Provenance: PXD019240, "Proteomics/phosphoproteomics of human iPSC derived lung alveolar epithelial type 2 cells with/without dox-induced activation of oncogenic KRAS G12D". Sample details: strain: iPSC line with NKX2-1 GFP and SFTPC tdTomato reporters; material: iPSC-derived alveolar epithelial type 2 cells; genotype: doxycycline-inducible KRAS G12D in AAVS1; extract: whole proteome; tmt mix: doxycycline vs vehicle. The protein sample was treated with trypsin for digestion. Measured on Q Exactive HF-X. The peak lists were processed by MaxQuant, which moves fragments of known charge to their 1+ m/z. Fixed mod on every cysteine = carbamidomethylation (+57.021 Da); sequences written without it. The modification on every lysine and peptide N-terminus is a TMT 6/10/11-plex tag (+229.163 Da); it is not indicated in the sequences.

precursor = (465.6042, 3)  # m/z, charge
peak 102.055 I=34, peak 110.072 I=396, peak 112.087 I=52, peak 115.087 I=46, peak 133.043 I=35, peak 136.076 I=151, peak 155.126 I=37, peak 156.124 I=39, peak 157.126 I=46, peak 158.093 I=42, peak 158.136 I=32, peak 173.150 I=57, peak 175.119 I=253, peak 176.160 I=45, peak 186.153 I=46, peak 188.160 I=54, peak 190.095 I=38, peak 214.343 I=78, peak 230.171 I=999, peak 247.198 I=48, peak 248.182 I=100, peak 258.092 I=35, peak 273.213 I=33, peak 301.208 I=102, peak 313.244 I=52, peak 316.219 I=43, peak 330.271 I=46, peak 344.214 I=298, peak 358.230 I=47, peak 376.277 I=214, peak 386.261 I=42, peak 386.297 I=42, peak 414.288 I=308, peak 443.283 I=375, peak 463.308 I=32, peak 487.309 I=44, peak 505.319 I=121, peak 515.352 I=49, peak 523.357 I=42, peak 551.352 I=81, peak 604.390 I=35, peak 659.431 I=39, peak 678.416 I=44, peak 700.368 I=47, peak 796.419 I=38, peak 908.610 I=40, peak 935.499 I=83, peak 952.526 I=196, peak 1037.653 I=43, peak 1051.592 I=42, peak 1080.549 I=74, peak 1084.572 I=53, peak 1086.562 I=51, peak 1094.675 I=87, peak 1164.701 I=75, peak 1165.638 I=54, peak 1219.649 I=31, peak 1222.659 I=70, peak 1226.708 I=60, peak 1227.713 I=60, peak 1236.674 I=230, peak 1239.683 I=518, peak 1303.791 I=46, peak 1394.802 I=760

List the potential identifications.
NVPCYKR
Probability correct: 0.90

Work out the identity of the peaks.
m/z 112.087: imm. R-17
m/z 133.043: imm. C(cam)
m/z 136.076: imm. Y
m/z 158.093: y1-17
m/z 175.119: y1
m/z 230.171: cleaved tag
m/z 316.219: a1
m/z 344.214: b1
m/z 443.283: b2
m/z 515.352: y2-17
m/z 678.416: y3-17
m/z 700.368: b4
m/z 935.499: y5-17
m/z 952.526: y5
m/z 1051.592: y6
m/z 1394.802: parent